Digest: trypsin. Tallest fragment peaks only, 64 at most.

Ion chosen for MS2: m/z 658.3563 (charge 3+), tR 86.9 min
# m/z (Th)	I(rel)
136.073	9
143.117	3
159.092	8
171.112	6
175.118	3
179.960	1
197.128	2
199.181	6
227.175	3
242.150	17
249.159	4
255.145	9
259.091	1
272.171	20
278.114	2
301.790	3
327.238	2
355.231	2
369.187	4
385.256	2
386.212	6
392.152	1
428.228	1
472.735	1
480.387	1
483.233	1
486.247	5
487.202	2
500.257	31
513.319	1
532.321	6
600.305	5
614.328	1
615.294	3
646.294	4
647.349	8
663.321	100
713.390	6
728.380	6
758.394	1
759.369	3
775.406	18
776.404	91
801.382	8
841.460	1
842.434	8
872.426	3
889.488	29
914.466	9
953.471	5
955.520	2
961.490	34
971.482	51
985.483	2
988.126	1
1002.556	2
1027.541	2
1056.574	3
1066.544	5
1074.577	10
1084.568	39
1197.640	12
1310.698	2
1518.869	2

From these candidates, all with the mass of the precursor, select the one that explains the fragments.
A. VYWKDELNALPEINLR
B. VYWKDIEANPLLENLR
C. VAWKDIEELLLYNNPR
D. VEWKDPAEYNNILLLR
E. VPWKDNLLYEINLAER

VAWKDIEELLLYNNPR, choice C. Matched b and y ion counts: 1 for A, 1 for B, 16 for C, 1 for D and 2 for E.

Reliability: near certain
Fragment ions:
* 136.073 = imm. Y
* 143.117 = a2
* 159.092 = imm. W
* 171.112 = b2
* 175.118 = y1
* 199.181 = internal LL-CO
* 227.175 = internal LL
* 255.145 = y2-NH3
* 259.091 = internal EE
* 272.171 = y2
* 278.114 = internal YN
* 369.187 = y3-NH3
* 386.212 = y3
* 483.233 = y4-NH3
* 486.247 = b8 2+
* 487.202 = internal DIEE
* 500.257 = y4
* 600.305 = b5
* 646.294 = y5-NH3
* 647.349 = b11-NH3 2+
* 663.321 = y5
* 713.390 = b6
* 759.369 = y6-NH3
* 776.404 = y6
* 842.434 = b7
* 889.488 = y7
* 953.471 = b8-H2O
* 971.482 = b8
* 1002.556 = y8
* 1056.574 = a9
* 1066.544 = b9-H2O
* 1084.568 = b9
* 1197.640 = b10